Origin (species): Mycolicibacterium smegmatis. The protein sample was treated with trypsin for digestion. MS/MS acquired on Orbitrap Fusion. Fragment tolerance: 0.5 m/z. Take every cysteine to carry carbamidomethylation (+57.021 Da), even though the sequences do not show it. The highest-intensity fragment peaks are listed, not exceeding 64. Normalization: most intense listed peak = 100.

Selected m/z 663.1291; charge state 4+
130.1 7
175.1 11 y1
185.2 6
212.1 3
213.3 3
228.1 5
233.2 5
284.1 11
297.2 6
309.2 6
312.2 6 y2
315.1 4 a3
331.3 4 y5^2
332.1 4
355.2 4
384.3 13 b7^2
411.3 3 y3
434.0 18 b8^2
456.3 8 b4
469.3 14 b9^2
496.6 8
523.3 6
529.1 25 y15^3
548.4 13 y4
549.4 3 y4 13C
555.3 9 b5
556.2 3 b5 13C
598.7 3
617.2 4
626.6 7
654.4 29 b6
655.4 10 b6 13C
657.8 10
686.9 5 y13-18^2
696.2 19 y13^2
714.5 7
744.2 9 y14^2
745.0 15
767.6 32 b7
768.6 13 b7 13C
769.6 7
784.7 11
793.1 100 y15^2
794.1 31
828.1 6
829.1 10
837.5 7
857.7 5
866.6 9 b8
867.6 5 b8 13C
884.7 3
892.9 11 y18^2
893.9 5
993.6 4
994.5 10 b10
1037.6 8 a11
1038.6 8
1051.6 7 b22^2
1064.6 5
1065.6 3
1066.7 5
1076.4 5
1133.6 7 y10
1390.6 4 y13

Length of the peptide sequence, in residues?
26 amino acid residues.

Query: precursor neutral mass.
Taking the proton mass 1.00728 off the m/z and then multiplying by 4 gives 2648.487 Da.

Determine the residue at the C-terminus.
That is arginine (R).

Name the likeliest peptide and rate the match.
{"RGELVVIVAGAPPGTVGSTNLIHVHR": "confident, 99%"}

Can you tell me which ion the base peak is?
The peak at m/z 793.1 is y15^2: the last 15 residues (PPGTVGSTNLIHVHR), charge 2+.

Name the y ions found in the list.
y1, y2, y3, y4, y5, y10, y13, y14, y15 and y18.

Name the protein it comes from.
Pyruvate kinase (pyk, I7GAS3), residues 441 to 466.

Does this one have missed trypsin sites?
The number of missed sites is 1: after R1.